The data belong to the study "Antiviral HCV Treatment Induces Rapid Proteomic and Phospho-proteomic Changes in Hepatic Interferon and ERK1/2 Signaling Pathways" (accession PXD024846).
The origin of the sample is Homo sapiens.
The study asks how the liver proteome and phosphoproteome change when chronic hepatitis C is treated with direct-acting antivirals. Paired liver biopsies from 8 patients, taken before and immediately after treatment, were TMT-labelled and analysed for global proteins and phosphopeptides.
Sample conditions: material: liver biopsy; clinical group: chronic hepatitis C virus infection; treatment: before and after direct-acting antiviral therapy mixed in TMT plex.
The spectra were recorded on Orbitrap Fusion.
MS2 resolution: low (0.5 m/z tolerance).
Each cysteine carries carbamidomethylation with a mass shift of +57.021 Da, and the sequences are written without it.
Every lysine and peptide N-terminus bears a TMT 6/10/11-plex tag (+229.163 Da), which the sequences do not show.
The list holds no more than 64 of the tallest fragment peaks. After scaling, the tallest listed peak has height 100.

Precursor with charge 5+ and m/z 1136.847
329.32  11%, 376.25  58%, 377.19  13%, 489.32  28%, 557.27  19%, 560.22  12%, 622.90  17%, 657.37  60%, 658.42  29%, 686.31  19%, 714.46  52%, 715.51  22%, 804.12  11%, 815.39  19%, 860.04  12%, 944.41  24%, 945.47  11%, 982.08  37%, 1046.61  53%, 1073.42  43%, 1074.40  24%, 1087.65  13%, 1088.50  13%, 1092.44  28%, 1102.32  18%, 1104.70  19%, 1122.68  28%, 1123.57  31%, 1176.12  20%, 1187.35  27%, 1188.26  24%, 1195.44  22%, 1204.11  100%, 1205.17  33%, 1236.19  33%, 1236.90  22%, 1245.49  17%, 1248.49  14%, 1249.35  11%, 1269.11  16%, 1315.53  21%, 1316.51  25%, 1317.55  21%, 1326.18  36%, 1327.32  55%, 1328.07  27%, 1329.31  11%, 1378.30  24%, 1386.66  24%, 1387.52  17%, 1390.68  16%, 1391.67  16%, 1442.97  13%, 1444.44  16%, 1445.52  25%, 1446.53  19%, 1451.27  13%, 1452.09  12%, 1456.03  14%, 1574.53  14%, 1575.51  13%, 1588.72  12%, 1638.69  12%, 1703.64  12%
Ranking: unknown
Observed mass: 5679.199 Da